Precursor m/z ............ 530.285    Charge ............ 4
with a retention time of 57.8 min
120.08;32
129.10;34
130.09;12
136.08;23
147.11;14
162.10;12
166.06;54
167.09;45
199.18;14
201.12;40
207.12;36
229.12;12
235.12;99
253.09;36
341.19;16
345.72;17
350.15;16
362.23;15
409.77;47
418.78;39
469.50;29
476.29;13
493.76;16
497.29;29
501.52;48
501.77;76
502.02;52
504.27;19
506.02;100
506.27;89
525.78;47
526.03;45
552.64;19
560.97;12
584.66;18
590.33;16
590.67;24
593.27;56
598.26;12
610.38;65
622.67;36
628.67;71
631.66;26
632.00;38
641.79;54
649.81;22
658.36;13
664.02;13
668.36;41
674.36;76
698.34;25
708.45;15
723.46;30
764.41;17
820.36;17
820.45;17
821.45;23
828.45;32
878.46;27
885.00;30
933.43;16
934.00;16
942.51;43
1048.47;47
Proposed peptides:
1. AYGEC(+57.02)TDFKIPILGVH(+57.02)LK, probability 0.35
Interpreted peaks: F immonium 120.08 | y1-H2O 129.10 | y1-NH3 130.09 | Y immonium 136.08 | y1 147.11 | y6²⁺ 362.23 | y7²⁺ 418.78 | precursor-H2O⁴⁺ 525.78 | precursor-NH3⁴⁺ 526.03 | b10²⁺ 593.27 | y5 610.38 | y16³⁺ 628.67 | b11²⁺ 641.79 | b12²⁺ 698.34 | y6 723.46 | y16-NH3²⁺ 934.00 | y16²⁺ 942.51

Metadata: Digestion enzyme: trypsin. The peptide ions were fragmented by HCD; the mass spectrometer was Orbitrap Exploris 480.